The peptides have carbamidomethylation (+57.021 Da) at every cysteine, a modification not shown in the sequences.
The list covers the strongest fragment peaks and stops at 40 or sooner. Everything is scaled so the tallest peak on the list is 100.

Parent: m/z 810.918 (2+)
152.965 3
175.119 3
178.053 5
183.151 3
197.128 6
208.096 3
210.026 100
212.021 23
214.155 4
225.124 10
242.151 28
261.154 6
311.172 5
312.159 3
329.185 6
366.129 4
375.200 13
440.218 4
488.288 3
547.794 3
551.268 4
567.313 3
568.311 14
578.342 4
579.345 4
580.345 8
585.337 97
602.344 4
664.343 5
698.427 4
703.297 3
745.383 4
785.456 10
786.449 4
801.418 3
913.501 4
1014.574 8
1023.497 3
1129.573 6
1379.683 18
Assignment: IQSYDTQSIPINNK, probability 0.99
Formula: C70H113N19O25
Calculated monoisotopic mass: 1619.8155 Da
Explained intensity: 56%
Backbone bonds with an ion: 11 of 13
Order taken from the database: I1-Q2, N13-K14
Peak annotations: {"y5": 585.337, "b2": 242.151, "y12": 1379.683, "y5-NH3": 568.311, "y3": 375.200, "b2-NH3": 225.124, "y7": 785.456, "y9": 1014.574, "b3": 329.185, "y2": 261.154, "y10": 1129.573, "b3-H2O": 311.172, "a2": 214.155, "int SYD": 366.129, "y6": 698.427, "y13-H2O 2+": 745.383, "y8": 913.501, "b3-NH3": 312.159, "y4": 488.288}

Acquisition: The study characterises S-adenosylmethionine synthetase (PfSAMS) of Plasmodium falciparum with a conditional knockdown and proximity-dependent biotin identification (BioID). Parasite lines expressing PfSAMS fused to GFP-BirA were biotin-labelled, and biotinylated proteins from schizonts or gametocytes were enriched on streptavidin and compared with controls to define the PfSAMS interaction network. Sample details: organism: Plasmodium falciparum; strain: NF54; extract: streptavidin pull-down of biotinylated proteins; method: nanoLC-MS/MS Orbitrap Exploris 480 DDA positive mode. enzyme=trypsin. The technique used to fragment the peptides was HCD.